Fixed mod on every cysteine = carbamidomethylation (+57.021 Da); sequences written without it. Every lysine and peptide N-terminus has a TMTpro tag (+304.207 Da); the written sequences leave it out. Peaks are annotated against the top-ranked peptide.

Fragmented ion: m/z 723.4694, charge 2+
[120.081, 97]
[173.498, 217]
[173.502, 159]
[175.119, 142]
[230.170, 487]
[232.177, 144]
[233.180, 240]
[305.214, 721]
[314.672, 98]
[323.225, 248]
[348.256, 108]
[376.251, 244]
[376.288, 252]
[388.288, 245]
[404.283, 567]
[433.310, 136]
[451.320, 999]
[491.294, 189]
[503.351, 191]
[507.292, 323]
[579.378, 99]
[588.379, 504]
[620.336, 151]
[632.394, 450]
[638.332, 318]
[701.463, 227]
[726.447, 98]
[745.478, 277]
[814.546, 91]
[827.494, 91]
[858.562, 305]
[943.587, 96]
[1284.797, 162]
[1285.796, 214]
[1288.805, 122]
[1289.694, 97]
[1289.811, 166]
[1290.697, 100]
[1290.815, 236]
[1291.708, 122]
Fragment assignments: {"y1+ +K": 451.320, "y2+ +H": 588.379, "y3+ +L": 701.463, "y4+ +L": 814.546, "y5+ +E": 943.587, "b1+ +V": 404.283, "b2+ +V": 503.351, "b3+ +E": 632.394, "b4+ +L": 745.478, "b5+ +L": 858.562, "y1-H2O+": 433.310, "a1+": 376.288, "tag ion": 305.214}
Match: VVELLHK, probability 0.70; or VVEILHK, probability 0.30
Measured neutral mass: 1444.924 Da

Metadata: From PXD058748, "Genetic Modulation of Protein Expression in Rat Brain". Sample organism: Rattus norvegicus. Sample conditions: material: whole brain. Proteins were proteolysed with trypsin. The measurements used Orbitrap Fusion as the mass spectrometer and HCD for fragmentation.